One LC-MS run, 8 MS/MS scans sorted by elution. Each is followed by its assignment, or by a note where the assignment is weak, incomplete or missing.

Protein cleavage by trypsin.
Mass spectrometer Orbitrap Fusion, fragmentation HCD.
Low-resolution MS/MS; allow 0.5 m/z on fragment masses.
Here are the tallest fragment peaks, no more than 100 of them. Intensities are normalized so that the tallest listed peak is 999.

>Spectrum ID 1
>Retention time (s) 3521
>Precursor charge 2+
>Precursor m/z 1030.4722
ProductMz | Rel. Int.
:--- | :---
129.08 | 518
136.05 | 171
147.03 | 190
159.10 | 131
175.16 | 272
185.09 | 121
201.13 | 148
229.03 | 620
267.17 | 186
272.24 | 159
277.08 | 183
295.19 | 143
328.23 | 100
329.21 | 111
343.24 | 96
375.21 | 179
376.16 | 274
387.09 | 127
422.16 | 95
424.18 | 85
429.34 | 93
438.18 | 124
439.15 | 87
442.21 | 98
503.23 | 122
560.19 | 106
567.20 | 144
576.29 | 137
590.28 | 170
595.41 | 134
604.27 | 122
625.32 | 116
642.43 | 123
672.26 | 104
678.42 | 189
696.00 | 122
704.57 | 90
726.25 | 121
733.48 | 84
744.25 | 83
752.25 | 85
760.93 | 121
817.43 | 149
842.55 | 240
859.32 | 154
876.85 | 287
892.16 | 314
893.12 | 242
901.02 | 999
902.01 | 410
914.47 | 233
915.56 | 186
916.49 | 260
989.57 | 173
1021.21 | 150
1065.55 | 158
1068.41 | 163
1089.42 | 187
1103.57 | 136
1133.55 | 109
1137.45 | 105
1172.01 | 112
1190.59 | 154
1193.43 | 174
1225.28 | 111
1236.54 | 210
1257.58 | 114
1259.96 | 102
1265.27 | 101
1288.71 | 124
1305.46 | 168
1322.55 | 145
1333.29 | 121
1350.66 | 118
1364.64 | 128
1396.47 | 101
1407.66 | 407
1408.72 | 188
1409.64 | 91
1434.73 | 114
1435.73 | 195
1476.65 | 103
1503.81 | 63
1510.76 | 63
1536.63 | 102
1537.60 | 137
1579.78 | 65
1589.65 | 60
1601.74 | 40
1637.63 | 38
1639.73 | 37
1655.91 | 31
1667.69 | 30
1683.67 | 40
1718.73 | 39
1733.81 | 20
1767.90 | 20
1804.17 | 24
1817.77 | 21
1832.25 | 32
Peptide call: VEFFEGNFTEYEEYKK selected as M+1 [near certain]
Peak annotations:
ion	m/z
y1	147.03
y3	438.18
y4	567.20
y6	859.32
y8	1089.42
y9	1236.54
y10	1350.66
y11	1407.66
y12	1536.63
y13	1683.67
y13(2+)	842.55
b2	229.03
b3	376.16
y1-H2O	129.08
a2	201.13
parent-H2O(2+)	1021.21
imm Y	136.05
y11 iso1	1408.72

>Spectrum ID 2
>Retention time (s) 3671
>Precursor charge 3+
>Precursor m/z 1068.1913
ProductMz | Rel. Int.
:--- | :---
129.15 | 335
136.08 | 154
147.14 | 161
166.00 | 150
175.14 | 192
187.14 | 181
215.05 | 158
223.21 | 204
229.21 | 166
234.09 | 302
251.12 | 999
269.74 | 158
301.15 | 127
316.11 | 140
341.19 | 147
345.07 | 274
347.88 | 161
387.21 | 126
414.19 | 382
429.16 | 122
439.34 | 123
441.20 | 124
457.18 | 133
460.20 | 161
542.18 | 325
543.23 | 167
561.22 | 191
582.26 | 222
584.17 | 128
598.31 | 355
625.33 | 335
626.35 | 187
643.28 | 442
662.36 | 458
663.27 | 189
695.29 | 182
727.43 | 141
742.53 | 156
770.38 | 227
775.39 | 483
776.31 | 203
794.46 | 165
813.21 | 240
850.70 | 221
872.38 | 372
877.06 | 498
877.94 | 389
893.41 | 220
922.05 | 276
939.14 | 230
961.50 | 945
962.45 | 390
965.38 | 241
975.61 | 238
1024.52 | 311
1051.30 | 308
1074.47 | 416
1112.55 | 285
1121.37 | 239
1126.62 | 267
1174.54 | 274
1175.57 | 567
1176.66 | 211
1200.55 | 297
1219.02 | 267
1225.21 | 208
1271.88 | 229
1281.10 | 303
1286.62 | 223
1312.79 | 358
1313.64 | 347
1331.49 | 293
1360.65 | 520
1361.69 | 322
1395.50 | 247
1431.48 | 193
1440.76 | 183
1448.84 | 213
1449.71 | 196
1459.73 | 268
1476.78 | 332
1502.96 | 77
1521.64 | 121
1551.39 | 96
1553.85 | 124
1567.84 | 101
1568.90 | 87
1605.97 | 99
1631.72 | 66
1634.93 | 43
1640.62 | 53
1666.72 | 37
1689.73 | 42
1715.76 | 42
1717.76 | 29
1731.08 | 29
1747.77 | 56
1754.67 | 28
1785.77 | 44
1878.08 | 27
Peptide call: LHYQTPN(deam)KSEQEGTEVGQTLWLTTDVAR [likely]; or LHYQTPNKSEQ(deam)EGTEVGQTLWLTTDVAR [long shot]
Too few site-determining ions to place the modification firmly.
Peak annotations (top candidate):
ion	m/z
y1	175.14
y3	345.07
y4	460.20
y5	561.22
y6	662.36
y7	775.39
y8	961.50
y9	1074.47
y10	1175.57
y12	1360.65
y13	1459.73
y15	1689.73
y21(2+)	1174.54
y23(2+)	1281.10
y24(2+)	1331.49
y25(2+)	1395.50
y26(2+)	1476.78
b2	251.12
b3	414.19
b4	542.18
b5	643.28
b15(2+)	872.38
b16(2+)	922.05
b20(2+)	1121.37
y11-NH3	1286.62
b5-H2O	625.33
b8-H2O	965.38
b20-H2O(2+)	1112.55
b23-H2O(2+)	1312.79
a2	223.21
a15	1715.76
imm Y	136.08
y6 iso1	663.27
y7 iso1	776.31
y8 iso1	962.45
y10 iso1	1176.66
y12 iso1	1361.69

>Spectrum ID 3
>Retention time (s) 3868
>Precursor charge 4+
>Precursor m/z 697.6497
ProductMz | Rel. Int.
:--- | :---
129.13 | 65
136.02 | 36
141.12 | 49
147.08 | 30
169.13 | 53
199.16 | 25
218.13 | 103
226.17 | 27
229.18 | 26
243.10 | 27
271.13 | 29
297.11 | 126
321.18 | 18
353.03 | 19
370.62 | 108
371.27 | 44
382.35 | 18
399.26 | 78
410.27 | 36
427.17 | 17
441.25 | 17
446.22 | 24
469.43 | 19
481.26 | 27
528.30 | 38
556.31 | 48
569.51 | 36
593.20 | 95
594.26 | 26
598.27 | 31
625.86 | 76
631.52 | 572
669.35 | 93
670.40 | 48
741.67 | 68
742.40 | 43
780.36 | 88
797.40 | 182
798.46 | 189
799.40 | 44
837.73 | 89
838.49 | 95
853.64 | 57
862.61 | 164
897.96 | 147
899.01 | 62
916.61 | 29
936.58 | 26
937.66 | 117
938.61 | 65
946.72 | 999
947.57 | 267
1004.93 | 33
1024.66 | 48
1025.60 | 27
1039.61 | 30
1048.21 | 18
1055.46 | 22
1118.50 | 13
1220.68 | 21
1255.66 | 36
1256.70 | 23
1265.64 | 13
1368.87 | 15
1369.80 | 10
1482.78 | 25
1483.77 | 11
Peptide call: K(carb)VVADIAGVPAQINIAEVRKPELDAK [likely]; or (carb)-KVVADIAGVPAQINIAEVRKPELDAK [long shot]
Too few site-determining ions to place the modification firmly.
Peak annotations (top candidate):
ion	m/z
y1	147.08
y2	218.13
y4	446.22
y9	1055.46
y11	1255.66
y13	1482.78
y14(2+)	798.46
y15(2+)	862.61
y16(2+)	897.96
y17(2+)	946.72
y17(3+)	631.52
y19(2+)	1024.66
b2	271.13
b2(2+)	136.02
b4	441.25
b5	556.31
b6	669.35
b7(2+)	370.62
b8	797.40
b8(2+)	399.26
b18(2+)	916.61
y1-H2O	129.13
y15-H2O(2+)	853.64
y17-H2O(2+)	937.66
b8-NH3	780.36
a2	243.10
y10(2+) or y16-H2O(3+)	593.20
b6 iso1	670.40
y11 iso1	1256.70
y13 iso1	1483.77

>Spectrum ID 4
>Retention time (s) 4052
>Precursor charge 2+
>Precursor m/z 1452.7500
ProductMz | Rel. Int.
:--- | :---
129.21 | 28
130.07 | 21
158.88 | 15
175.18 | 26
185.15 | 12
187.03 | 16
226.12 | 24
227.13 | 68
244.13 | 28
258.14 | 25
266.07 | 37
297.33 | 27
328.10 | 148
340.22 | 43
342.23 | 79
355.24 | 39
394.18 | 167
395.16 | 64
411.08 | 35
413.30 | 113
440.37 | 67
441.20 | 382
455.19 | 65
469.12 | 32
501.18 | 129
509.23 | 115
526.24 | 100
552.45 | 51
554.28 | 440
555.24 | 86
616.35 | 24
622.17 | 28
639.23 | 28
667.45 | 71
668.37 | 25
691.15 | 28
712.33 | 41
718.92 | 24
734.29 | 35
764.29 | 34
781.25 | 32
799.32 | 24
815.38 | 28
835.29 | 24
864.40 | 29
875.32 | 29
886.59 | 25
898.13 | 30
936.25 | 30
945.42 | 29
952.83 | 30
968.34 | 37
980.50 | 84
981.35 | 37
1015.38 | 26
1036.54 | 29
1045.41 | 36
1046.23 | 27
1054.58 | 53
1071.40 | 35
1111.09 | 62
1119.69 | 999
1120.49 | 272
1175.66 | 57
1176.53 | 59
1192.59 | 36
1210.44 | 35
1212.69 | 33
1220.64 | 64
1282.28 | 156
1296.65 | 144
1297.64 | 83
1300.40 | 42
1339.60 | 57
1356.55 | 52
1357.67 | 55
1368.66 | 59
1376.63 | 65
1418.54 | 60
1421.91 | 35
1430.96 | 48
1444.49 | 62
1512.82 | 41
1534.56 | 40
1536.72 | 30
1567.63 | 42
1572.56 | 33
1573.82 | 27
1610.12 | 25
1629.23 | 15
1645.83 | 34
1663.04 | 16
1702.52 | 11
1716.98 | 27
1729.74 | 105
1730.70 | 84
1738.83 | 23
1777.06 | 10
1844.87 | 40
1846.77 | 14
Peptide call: ILDVLIPPAKNNWGQTEQ(deam)QQEPSAAR [likely]; or ILDVLIPPAKNNWGQTEQQQ(deam)EPSAAR [long shot]; or ILDVLIPPAKNNWGQTEQQ(deam)QEPSAAR [long shot]
Too few site-determining ions to place the modification firmly.
Peak annotations (top candidate):
ion	m/z
y1	175.18
y5	501.18
y9	1015.38
y15	1730.70
y16	1844.87
y20(2+)	1119.69
y23(2+)	1282.28
y24(2+)	1339.60
b2	227.13
b3	342.23
b4	441.20
b5	554.28
b6	667.45
b7	764.29
y12-NH3	1356.55
a4	413.30
a5	526.24
b5 iso1	555.24
b6 iso1	668.37
y12-NH3 iso1	1357.67

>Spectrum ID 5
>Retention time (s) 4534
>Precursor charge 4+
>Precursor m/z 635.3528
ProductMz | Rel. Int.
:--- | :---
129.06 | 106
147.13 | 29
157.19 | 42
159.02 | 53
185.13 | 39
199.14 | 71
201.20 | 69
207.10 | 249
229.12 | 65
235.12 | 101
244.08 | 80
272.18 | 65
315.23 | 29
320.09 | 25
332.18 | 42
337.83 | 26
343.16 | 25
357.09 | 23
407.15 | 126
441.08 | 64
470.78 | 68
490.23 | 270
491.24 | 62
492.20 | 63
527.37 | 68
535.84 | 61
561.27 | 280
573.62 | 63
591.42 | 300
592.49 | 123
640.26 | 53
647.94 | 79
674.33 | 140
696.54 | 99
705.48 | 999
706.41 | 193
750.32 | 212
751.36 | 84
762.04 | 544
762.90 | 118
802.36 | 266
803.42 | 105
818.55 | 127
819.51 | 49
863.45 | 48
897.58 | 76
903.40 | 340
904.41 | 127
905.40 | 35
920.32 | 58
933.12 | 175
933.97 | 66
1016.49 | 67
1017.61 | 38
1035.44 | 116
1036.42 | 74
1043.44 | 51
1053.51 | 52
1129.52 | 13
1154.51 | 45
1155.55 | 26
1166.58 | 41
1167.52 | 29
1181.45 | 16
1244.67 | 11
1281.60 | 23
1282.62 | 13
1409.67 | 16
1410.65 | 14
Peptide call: KN(deam)GLRVTPADQIDIITGALAGTANK [very likely]
Peak annotations:
ion	m/z
y1	147.13
y3	332.18
y5	490.23
y6	561.27
y7	674.33
y7(2+)	337.83
y9	802.36
y10	903.40
y11	1016.49
y12	1129.52
y13	1244.67
b10(2+)	527.37
b11(2+)	591.42
b12(2+)	647.94
b13	1409.67
b13(2+)	705.48
b14(2+)	762.04
b15(2+)	818.55
b17(2+)	897.58
b18(2+)	933.12
y1-H2O	129.06
b10-H2O	1035.44
b13-H2O(2+)	696.54
y5 iso1	491.24
y9 iso1	803.42
y10 iso1	904.41
y11 iso1	1017.61
b13 iso1	1410.65

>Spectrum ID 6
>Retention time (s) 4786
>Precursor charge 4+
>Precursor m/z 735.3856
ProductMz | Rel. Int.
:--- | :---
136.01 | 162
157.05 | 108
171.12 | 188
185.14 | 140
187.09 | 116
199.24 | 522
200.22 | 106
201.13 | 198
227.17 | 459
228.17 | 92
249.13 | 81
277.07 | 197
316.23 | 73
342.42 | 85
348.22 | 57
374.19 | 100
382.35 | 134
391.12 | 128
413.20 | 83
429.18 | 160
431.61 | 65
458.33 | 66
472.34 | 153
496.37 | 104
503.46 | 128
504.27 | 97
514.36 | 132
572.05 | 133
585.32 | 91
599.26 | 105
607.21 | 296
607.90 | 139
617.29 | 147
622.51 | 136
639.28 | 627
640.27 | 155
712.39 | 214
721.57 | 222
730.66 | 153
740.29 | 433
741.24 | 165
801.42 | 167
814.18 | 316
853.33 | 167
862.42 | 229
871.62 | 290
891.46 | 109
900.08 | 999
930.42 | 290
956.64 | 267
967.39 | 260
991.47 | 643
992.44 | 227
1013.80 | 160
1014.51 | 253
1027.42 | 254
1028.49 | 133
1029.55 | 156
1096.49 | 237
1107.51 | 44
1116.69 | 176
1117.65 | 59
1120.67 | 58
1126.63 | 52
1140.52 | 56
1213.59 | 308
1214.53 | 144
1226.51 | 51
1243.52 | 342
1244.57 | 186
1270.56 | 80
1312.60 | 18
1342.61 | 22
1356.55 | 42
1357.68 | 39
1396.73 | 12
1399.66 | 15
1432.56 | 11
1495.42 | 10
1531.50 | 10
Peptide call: VNRDNISLDLGN(deam)NAEAVILREDMLPR [toss-up]; or VNRDNISLDLGNN(deam)AEAVILREDMLPR [long shot]
Too few site-determining ions to place the modification firmly.
Peak annotations (top candidate):
ion	m/z
y5(2+)	316.23
y8	1029.55
y9(2+)	572.05
y15(2+)	871.62
y16(2+)	900.08
y17(2+)	956.64
y18(2+)	1014.51
b5	599.26
b6	712.39
b9	1027.42
b9(2+)	514.36
b10	1140.52
y1-H2O	157.05
b14-H2O(2+)	740.29
y14(2+) or b15(2+)	814.18
b9 iso1	1028.49

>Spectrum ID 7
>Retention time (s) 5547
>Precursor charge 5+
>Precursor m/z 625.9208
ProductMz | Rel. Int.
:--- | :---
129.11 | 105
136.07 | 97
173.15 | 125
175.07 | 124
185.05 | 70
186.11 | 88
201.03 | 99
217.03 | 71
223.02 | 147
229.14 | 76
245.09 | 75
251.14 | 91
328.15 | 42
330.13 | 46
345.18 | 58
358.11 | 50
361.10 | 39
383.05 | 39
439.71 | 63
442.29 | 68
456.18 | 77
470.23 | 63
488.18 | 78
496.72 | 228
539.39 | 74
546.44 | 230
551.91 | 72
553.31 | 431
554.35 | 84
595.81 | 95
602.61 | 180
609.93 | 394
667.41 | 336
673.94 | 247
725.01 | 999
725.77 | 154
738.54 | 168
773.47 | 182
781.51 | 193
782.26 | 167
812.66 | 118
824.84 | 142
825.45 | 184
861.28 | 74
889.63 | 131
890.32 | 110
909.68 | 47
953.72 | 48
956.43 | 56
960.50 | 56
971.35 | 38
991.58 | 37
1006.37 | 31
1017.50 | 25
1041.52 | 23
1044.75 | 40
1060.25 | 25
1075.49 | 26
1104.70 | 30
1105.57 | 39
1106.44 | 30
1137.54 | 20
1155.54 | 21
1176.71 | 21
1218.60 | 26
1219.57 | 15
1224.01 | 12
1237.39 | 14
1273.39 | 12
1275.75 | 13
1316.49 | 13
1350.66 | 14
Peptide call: M(ox)ANHPRPGDIIQESLDELNVSLREFAR selected as M+2 [very likely]; or MANHPRP(ox)GDIIQESLDELNVSLREFAR selected as M+2 [long shot]
Too few site-determining ions to place the modification firmly.
Peak annotations (top candidate):
ion	m/z
y1	175.07
y9(2+)	546.44
y11(2+)	667.41
y12(2+)	725.01
y13(2+)	781.51
y14(2+)	824.84
y15(2+)	889.63
y16(2+)	953.72
b4	470.23
b9(2+)	496.72
b10	1105.57
b10(2+)	553.31
b11	1218.60
b11(2+)	609.93
b13(2+)	738.54
b14(2+)	782.26
y2-NH3	229.14
b2-H2O	201.03
b12(2+) or y17(3+)	673.94
b10 iso1	1106.44
b11 iso1	1219.57

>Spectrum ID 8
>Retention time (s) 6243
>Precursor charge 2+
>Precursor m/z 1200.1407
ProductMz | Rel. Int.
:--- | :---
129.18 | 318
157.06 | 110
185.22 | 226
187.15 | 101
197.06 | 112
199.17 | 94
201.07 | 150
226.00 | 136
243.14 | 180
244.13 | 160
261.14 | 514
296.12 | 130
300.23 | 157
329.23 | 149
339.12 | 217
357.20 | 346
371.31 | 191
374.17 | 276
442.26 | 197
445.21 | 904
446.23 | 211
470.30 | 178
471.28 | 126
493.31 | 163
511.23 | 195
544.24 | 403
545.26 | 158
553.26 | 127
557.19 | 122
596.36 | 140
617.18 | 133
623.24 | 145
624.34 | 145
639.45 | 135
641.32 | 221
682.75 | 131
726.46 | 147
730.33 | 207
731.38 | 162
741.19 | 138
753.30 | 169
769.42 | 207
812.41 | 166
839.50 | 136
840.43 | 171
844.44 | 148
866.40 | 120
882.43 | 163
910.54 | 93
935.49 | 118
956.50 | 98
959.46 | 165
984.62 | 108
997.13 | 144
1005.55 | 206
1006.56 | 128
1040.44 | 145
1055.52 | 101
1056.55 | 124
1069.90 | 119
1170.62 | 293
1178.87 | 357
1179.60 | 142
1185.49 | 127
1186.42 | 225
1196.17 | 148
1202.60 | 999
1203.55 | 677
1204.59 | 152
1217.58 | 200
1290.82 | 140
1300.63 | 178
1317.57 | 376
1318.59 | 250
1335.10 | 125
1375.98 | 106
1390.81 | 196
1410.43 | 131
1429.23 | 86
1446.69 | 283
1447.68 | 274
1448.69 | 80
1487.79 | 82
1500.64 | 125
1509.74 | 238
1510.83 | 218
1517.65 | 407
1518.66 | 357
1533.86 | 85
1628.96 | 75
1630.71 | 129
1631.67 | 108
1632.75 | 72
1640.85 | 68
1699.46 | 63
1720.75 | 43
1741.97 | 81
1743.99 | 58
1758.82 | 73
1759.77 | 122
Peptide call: not identified